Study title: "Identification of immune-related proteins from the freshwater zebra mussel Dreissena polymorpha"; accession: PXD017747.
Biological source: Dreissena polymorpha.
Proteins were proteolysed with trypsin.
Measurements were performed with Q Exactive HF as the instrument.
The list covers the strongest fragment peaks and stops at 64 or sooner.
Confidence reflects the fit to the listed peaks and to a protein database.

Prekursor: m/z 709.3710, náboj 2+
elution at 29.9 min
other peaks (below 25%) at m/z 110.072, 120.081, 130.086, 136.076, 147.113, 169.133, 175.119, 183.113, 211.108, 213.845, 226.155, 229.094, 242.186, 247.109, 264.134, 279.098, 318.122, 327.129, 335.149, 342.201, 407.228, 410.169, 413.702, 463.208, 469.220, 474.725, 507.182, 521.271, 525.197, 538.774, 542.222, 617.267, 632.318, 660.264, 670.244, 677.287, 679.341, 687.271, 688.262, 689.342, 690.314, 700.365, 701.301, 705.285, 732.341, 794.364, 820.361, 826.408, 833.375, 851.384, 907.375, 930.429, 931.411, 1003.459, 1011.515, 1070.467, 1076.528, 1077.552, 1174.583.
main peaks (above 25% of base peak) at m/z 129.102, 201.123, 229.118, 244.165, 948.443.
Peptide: EVIKPGDGTNYPK - very high, 99%
Chemical formula: C63H100N16O21
Calculated monoisotopic mass: 1416.7249 Da
Precursor error: +1.8 ppm
Intensity explained: 75%
Bonds covered: 10 of 12
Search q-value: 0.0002
Taxon: Dreissena polymorpha
Order taken from the database: E1-V2, G8-T9
Labelled peaks:
ion	m/z
y1-18	129.102
y1-17	130.086
imm. Y	136.076
y1	147.113
a2	201.123
b2-18	211.108
y2-18	226.155
b2	229.118
internal-IK	242.186
y2	244.165
internal-PGDG	327.129
b3	342.201
y3	407.228
y9^2	474.725
y4	521.271
y10^2	538.774
internal-PGDGTN	542.222
y6	679.341
p-18^2	700.365
y7	794.364
y8-18	833.375
y8	851.384
y9-18	930.429
y9-17	931.411
y9	948.443
b10	1011.515
y10	1076.528
b11	1174.583